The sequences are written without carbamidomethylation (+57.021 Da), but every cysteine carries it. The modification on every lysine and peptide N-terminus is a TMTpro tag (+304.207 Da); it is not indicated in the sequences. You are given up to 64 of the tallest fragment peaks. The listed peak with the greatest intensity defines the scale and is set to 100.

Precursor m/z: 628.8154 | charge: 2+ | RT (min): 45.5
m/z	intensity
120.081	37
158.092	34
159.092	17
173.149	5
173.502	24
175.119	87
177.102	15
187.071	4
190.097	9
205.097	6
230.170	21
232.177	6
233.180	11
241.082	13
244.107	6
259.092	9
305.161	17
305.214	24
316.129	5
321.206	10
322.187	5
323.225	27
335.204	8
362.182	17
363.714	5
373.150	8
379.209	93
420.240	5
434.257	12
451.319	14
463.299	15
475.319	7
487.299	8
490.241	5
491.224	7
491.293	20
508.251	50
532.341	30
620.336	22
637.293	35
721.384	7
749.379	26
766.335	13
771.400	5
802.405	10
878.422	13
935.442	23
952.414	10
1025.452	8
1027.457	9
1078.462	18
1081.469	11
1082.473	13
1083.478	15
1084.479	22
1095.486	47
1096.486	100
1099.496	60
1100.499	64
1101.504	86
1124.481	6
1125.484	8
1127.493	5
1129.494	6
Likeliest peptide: WEEEGFR (very high, 99%)
PTMs: only the fixed ones | Calculated monoisotopic mass: 1255.6158 Da | Mass error: +0.4 ppm | Matched intensity: 46% | Bonds covered: 6 of 6 | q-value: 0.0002 | Precursor neutral mass: 1255.616 Da | Stretches of unproven order: none
Peak assignments: 379.21 (y3) | 175.12 (y1) | 508.25 (y4) | 120.08 (immonium F) | 637.29 (y5) | 158.09 (y1-NH3) | 749.38 (b3) | 305.21 (tag ion) | 935.44 (b5) | 620.34 (b2) | 491.29 (b1) | 362.18 (y3-NH3) | 305.16 (y2-NH3) | 159.09 (immonium W) | 177.10 (GF-CO internal) | 463.30 (a1) | 878.42 (b4) | 766.34 (y6) | 241.08 (EE-H2O internal) | 259.09 (EE internal) | 721.38 (a3) | 491.22 (y4-NH3) | 205.10 (GF internal) | 322.19 (y2) | 490.24 (y4-H2O) | 187.07 (EG internal)

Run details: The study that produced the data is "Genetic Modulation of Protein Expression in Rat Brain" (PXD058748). Taxonomy: Rattus norvegicus. Experimental condition: material: whole brain. The proteins underwent trypsin digestion. Setup: Orbitrap Fusion, HCD.